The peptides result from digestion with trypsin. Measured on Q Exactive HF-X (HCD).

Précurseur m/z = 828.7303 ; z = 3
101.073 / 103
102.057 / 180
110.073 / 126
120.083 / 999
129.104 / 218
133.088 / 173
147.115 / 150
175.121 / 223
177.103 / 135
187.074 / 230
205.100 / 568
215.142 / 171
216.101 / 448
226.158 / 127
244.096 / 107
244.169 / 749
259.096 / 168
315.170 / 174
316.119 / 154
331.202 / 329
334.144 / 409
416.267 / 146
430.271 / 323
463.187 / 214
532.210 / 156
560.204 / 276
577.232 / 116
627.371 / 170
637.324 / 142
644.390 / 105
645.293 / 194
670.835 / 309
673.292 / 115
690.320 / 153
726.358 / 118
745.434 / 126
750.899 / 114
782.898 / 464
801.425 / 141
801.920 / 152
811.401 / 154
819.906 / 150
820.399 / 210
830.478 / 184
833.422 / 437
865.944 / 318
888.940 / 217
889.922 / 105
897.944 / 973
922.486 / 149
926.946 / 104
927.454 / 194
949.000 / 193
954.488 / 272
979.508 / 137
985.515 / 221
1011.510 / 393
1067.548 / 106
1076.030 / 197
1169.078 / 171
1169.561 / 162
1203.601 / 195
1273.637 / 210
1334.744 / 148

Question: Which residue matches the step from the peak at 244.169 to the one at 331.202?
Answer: Spacing 87.033 -> serine (S), residue mass 87.032.

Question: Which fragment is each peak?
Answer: 120.08: imm F, 897.94: y15++, 244.17: y2, 205.10: b2, 782.90: y13++, 216.10: internal-EN-CO, 833.42: y14++, 334.14: b3, 1011.51: y17++, 331.20: y3, 430.27: y4, 865.94: y15-CH4SO++, 560.20: b5-NH3, 954.49: y16++, 187.07: internal-GE, 129.10: y1-H2O, 888.94: y15-H2O++, 463.19: b4, 1076.03: y18++, 102.06: imm E, 259.10: internal-EE, 316.12: internal-GEE, 690.32: b6, 801.92: y14-CH4SO++ 13C, 147.12: y1, 922.49: y16-CH4SO++, 801.43: y14-CH4SO++, 979.51: y17-CH4SO++, 177.10: a2, 226.16: y2-H2O, 577.23: b5, 673.29: b6-NH3, 750.90: y13-CH4SO++, 244.10: internal-EN

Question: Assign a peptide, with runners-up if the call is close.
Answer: FGEENIETPIDRIDYM(ox)DVSPK
Certainty: 0.90

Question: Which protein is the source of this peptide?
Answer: DNA-directed RNA polymerase subunit beta (rpoB, A0AB35G0Y6, Leuconostoc gelidum), residues 602 to 622; the same sequence is also encoded elsewhere (other genes: 1).

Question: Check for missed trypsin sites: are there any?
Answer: Yes; the enzyme missed 1, after R12.

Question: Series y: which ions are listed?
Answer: y1, y2, y3, y4, y13, y14, y15, y16, y17 and y18.

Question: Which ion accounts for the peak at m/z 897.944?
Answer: m/z 897.944 represents y15++, namely the last 15 residues (ETPIDRIDYMDVSPK), charge 2+.